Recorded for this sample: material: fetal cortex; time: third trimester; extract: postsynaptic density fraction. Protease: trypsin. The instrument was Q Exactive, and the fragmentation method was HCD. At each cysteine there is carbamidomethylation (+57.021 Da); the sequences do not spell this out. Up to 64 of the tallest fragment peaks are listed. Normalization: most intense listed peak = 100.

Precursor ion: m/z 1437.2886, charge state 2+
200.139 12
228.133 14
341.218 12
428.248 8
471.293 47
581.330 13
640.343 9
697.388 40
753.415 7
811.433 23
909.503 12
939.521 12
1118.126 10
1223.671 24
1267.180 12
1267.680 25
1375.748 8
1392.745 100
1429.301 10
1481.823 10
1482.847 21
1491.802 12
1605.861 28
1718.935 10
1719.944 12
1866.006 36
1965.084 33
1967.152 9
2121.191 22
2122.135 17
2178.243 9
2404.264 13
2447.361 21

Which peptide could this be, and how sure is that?
NLISPDLGVVFLNVPENLKNPEPNIK
Match probability: 0.99
Other contenders: none

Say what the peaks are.
m/z 200.14: a2
m/z 228.13: b2
m/z 341.22: b3
m/z 428.25: b4
m/z 471.29: y4
m/z 581.33: internal-PDLGVV
m/z 697.39: y6
m/z 753.42: b7
m/z 811.43: y7
m/z 909.50: b9
m/z 939.52: y8
m/z 1223.67: y22++
m/z 1267.18: y23++
m/z 1267.68: y23++ 13C
m/z 1392.75: y12
m/z 1481.82: b14
m/z 1491.80: y13
m/z 1605.86: y14
m/z 1718.94: y15
m/z 1719.94: y15 13C
m/z 1866.01: y16
m/z 1965.08: y17
m/z 2121.19: y19

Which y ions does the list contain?
y4, y6, y7, y8, y12, y13, y14, y15, y16, y17, y19, y22 and y23.

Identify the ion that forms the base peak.
For m/z 1392.745, the assignment is y12: the last 12 residues (PENLKNPEPNIK), charge 1+.

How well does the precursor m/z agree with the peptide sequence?
Calculated m/z: 1437.2922; error: -2.5 ppm.

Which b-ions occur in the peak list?
b2, b3, b4, b7, b9 and b14.